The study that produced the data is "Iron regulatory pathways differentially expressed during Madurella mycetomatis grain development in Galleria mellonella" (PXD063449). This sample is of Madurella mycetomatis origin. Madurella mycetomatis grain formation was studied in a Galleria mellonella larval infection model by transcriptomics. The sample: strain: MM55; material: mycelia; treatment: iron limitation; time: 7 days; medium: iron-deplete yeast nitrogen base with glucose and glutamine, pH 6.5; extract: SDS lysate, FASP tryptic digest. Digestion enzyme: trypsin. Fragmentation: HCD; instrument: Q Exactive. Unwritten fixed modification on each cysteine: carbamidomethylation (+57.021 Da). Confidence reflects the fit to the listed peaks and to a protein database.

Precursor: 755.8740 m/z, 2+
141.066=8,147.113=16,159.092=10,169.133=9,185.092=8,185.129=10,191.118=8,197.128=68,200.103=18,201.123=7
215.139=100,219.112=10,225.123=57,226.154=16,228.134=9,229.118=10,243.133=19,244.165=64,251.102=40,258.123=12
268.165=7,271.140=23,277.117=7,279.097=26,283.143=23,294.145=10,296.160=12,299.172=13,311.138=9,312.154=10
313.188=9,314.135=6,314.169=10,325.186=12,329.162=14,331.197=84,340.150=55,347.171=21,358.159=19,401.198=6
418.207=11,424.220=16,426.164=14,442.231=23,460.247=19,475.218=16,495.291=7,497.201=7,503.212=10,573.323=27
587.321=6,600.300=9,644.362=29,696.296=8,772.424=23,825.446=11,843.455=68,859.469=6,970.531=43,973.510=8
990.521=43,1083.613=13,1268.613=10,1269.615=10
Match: ELDYFAQALESPK [99%]
Precursor error: -1.1 ppm | Protein's organism: Madurella mycetomatis | Measured neutral mass: 1509.733 Da
Identified fragments:
m/z 147.113: y1
m/z 185.092: int. SP
m/z 185.129: int. AL
m/z 191.118: int. FA-CO
m/z 200.103: int. AQ
m/z 201.123: int. LD-CO
m/z 215.139: a2
m/z 219.112: int. FA
m/z 225.123: b2-H2O
m/z 226.154: y2-H2O
m/z 229.118: int. LD
m/z 243.133: b2
m/z 244.165: y2
m/z 251.102: int. DY-CO
m/z 271.140: int. AQA
m/z 279.097: int. DY
m/z 283.143: int. YF-CO
m/z 311.138: int. YF
m/z 313.188: y3-H2O
m/z 314.135: int. ESP
m/z 314.169: y3-NH3
m/z 331.197: y3
m/z 340.150: b3-H2O
m/z 347.171: int. FAQ
m/z 358.159: b3
m/z 418.207: int. FAQA
m/z 426.164: int. DYF
m/z 442.231: y4-H2O
m/z 460.247: y4
m/z 497.201: int. DYFA
m/z 503.212: b4-H2O
m/z 573.323: y5
m/z 644.362: y6
m/z 772.424: y7
m/z 825.446: y8-H2O
m/z 843.455: y8
m/z 973.510: y9-NH3
m/z 990.521: y9
m/z 1268.613: y11
m/z 1269.615: y11 isotope